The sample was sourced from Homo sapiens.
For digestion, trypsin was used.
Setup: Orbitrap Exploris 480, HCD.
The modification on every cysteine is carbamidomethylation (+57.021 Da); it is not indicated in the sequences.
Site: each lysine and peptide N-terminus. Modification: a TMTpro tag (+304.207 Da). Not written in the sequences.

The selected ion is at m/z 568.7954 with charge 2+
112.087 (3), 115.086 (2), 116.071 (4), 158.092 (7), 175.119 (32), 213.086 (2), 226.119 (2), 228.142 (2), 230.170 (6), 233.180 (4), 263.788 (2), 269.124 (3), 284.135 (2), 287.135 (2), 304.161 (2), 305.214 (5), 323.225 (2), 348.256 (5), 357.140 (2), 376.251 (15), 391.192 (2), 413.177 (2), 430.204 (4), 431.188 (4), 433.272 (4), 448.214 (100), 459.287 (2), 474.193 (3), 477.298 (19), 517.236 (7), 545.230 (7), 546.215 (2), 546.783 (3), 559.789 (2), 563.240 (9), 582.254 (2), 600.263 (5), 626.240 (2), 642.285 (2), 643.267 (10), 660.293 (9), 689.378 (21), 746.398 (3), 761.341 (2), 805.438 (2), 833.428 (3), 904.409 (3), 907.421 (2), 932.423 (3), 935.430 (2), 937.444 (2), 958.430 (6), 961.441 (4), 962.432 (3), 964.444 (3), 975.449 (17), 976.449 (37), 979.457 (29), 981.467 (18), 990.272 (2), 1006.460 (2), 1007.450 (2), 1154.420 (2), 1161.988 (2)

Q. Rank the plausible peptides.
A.
- ATPDGSER | 99%

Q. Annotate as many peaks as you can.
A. 112.087 -> Imm-R-NH3, 158.092 -> y1-NH3, 175.119 -> y1, 213.086 -> PD internal, 287.135 -> y2-NH3, 304.161 -> y2, 305.214 -> whole tag, 348.256 -> a1, 357.140 -> PDGS internal, 376.251 -> b1, 391.192 -> y3, 430.204 -> y4-H2O, 431.188 -> y4-NH3, 448.214 -> y4, 459.287 -> b2-H2O, 477.298 -> b2, 545.230 -> y5-H2O, 546.215 -> y5-NH3, 559.789 -> p-H2O++, 563.240 -> y5, 642.285 -> y6-H2O, 643.267 -> y6-NH3, 660.293 -> y6, 689.378 -> b4, 746.398 -> b5, 761.341 -> y7, 805.438 -> a6, 833.428 -> b6

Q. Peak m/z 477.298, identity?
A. The ion observed at m/z 477.298 is b2. It represents the first 2 residues (AT), charge 1+.